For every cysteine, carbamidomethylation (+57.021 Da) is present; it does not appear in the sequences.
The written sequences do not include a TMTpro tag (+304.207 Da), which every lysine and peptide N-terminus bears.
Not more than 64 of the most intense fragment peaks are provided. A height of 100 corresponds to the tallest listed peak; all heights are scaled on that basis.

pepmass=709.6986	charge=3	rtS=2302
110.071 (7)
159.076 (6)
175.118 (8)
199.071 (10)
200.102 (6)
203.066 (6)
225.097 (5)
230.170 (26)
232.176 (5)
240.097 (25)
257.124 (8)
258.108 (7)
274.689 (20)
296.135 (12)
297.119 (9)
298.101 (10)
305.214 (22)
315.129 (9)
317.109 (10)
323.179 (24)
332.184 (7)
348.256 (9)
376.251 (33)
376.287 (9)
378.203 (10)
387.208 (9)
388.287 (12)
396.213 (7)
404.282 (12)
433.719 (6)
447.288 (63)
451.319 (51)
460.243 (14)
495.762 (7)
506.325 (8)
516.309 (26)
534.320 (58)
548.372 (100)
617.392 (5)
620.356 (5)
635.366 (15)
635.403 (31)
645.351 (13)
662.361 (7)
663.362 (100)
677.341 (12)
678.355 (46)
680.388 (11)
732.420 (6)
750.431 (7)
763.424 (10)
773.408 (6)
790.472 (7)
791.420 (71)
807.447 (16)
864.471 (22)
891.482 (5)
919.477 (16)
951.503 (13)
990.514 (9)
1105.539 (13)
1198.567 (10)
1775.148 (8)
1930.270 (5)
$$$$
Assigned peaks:
m/z 451.319: y1 +K
m/z 548.372: y2 +P
m/z 274.689: y2^2
m/z 635.403: y3 +S
m/z 750.431: y4 +D
m/z 807.447: y5 +G
m/z 864.471: y6 +G
m/z 951.503: y7 +S
m/z 376.251: b1 +A
m/z 447.288: b2 +A
m/z 534.320: b3 +S
m/z 663.362: b4 +E
m/z 791.420: b5 +Q
m/z 919.477: b6 +Q
m/z 990.514: b7 +A
m/z 1105.539: b8 +D
m/z 617.392: y3-18
m/z 732.420: y4-18
m/z 516.309: b3-18
m/z 645.351: b4-18
m/z 773.408: b5-18
m/z 348.256: a1
m/z 506.325: a3
m/z 635.366: a4
m/z 763.424: a5
m/z 891.482: a6
m/z 159.076: AS internal
m/z 200.102: QA internal
m/z 203.066: DS internal
m/z 240.097: EQ-18 internal
m/z 257.124: QQ internal
m/z 258.108: EQ internal
m/z 315.129: QAD internal
m/z 317.109: SGGD internal
m/z 305.214: whole tag
Putative IDs:
#1 AASEQQADASGGDSPK, probability 99%
Chemical formula: C75[13C]14H145N21[15N]4O34; Calculated monoisotopic mass: 2126.0737 Da; Precursor error: +0.1 ppm; Matched intensity: 72%; Bonds covered: 15 of 15; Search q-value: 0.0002; Protein: Forkhead box protein K1 (Foxk1, P42128); Protein positions: 272-287; Precursor neutral mass: 2126.074 Da; Order not fixed by the main ion series: none

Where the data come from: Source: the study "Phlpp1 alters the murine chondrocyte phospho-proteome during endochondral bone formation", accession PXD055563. Organism of origin: Mus musculus. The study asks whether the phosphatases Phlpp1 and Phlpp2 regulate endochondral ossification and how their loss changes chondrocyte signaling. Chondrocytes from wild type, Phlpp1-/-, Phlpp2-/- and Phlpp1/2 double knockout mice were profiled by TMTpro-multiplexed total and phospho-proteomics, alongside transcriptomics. Conditions of this sample: material: chondrocytes; extract: total protein (unenriched); fraction: 03. Proteins were subjected to digestion with trypsin. The data come from Orbitrap Fusion Lumos.